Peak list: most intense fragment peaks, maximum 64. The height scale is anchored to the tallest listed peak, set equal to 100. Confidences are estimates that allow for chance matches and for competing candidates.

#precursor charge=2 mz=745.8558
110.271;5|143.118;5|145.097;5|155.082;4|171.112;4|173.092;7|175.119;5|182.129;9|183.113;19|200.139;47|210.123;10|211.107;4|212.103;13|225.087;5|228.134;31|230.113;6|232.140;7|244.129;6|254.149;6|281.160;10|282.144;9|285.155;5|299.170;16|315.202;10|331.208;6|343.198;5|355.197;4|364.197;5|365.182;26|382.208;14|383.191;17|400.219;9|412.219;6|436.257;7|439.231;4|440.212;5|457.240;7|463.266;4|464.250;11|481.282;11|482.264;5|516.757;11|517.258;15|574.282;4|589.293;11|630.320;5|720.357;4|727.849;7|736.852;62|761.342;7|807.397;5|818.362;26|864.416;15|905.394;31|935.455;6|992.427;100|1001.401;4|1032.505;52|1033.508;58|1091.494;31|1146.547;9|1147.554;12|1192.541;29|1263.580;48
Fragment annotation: 992.427 y10, 736.852 precursor-H2O(2+), 1263.580 y13, 200.139 a2, 228.134 b2, 1091.494 y11, 905.394 y9, 1192.541 y12, 818.362 y8, 383.191 b4-NH3, 299.170 b3, 382.208 b4-H2O, 589.293 y5, 210.123 b2-H2O, 281.160 b3-H2O, 282.144 b3-NH3, 400.219 b4, 761.342 y7, 232.140 y2, 173.092 internal AT, 331.208 y3, 175.119 y1, 145.097 internal AT-CO, 143.118 internal VA-CO, 482.264 b5-NH3, 211.107 b2-NH3, 155.082 internal AT-H2O, 171.112 internal VA
Putative peptide: QVATVSSGGDEEVGR
Estimated confidence: very high
Modified residues: none
Elemental formula: C59H99N19O26
Precursor mass error: -2.6 ppm
Explained intensity: 59%
Bond coverage: 11 of 14
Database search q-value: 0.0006

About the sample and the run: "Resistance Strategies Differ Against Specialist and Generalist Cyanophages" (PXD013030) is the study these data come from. Recorded for this sample: organism: Synechococcus; treatment: cyanophage infection. Digestion was done with trypsin. Note that the data were acquired on Q Exactive with HCD fragmentation.